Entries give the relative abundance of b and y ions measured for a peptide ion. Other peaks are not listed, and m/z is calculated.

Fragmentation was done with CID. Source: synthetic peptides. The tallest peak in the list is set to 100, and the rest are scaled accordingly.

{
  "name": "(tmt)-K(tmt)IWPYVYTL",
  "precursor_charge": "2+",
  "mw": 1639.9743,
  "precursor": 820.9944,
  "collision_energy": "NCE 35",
  "peakList": [[492.326,4,"b4^2+"],[495.281,1,"y4"],[573.857,47,"b5^2+"],[587.428,6,"b1"],[623.392,100,"b6^2+"],[700.512,8,"b2"],[704.923,86,"b7^2+"],[755.397,47,"y6"],[886.591,24,"b3"],[941.477,4,"y7"],[1146.708,6,"b5"],[1245.776,11,"b6"],[1408.839,2,"b7"]]
}

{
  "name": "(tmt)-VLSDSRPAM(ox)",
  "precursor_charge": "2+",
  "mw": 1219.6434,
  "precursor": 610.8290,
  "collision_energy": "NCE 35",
  "peakList": [[329.239,7,"b1"],[334.143,4,"y3"],[442.323,5,"b2"],[444.261,11,"b6^2+"],[528.306,9,"b8^2+"],[529.355,7,"b3"],[577.276,73,"y5"],[644.382,100,"b4"],[692.303,1,"y6"],[779.335,3,"y7"],[887.515,3,"b6"],[892.419,9,"y8"],[1055.605,1,"b8"]]
}

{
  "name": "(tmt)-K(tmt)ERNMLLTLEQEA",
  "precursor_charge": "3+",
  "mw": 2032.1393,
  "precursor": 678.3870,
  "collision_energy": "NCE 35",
  "peakList": [[347.156,2,"y3"],[476.199,2,"y4"],[559.331,4,"b5^2+"],[587.428,2,"b1"],[589.283,2,"y5"],[615.873,21,"b6^2+"],[659.345,10,"y11^2+"],[722.939,27,"b8^2+"],[723.867,4,"y12^2+"],[779.481,42,"b9^2+"],[844.003,100,"b10^2+"],[908.032,75,"b11^2+"],[972.553,2,"b12^2+"]]
}

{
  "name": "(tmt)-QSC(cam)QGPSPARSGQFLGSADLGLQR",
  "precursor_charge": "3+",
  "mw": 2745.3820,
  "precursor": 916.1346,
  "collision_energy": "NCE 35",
  "peakList": [[358.229,4,"b1"],[430.235,1,"y8^2+"],[445.261,1,"b2"],[473.283,2,"y4"],[586.367,67,"y5"],[588.822,7,"y11^2+"],[605.291,2,"b3"],[649.827,4,"b10^2+"],[693.343,3,"b11^2+"],[701.394,3,"y6"],[721.854,1,"b12^2+"],[733.350,5,"b4"],[772.431,4,"y7"],[785.883,4,"b13^2+"],[790.372,6,"b5"],[802.929,3,"y15^2+"],[838.447,1,"y16^2+"],[859.463,14,"y8"],[887.424,7,"b6"],[944.470,3,"b16^2+"],[974.456,7,"b7"],[987.986,2,"b17^2+"],[1007.527,6,"y20^2+"],[1023.505,3,"b18^2+"],[1029.569,4,"y10"],[1081.018,100,"b19^2+"],[1142.546,2,"b9"],[1151.572,5,"y22^2+"],[1166.071,8,"b21^2+"],[1176.637,2,"y11"],[1195.088,2,"y23^2+"],[1298.647,7,"b10"],[1361.717,1,"y13"],[1448.749,2,"y14"],[1675.887,1,"y16"]]
}

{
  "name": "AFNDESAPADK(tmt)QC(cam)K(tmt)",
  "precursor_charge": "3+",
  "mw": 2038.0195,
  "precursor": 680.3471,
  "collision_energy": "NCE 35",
  "peakList": [[333.156,2,"b3"],[376.276,5,"y1"],[448.183,4,"b4"],[511.315,12,"y4^2+"],[536.306,8,"y2"],[568.829,11,"y5^2+"],[577.225,7,"b5"],[604.347,6,"y6^2+"],[652.873,100,"y7^2+"],[664.365,14,"y3"],[688.392,32,"y8^2+"],[731.908,57,"y9^2+"],[735.294,14,"b7"],[752.367,5,"b12^2+"],[796.429,20,"y10^2+"],[832.347,3,"b8"],[853.943,20,"y11^2+"],[903.384,3,"b9"],[910.964,16,"y12^2+"],[1018.411,1,"b10"]]
}

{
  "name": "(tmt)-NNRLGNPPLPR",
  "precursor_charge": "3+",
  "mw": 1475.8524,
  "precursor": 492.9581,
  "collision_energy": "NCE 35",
  "peakList": [[175.119,10,"y1"],[241.658,2,"y4^2+"],[272.172,6,"y2"],[290.184,22,"y5^2+"],[307.682,15,"b3^2+"],[344.213,5,"b1"],[347.206,2,"y6^2+"],[364.224,2,"b4^2+"],[385.256,3,"y3"],[392.735,5,"b5^2+"],[432.259,2,"y8^2+"],[449.756,62,"b6^2+"],[458.256,5,"b2"],[482.309,31,"y4"],[498.283,13,"b7^2+"],[510.309,3,"y9^2+"],[546.809,37,"b8^2+"],[567.331,5,"y10^2+"],[579.361,57,"y5"],[603.351,100,"b9^2+"],[614.357,2,"b3"],[651.878,18,"b10^2+"],[693.404,5,"y6"],[750.426,9,"y7"],[784.463,3,"b5"],[863.510,9,"y8"],[898.506,4,"b6"]]
}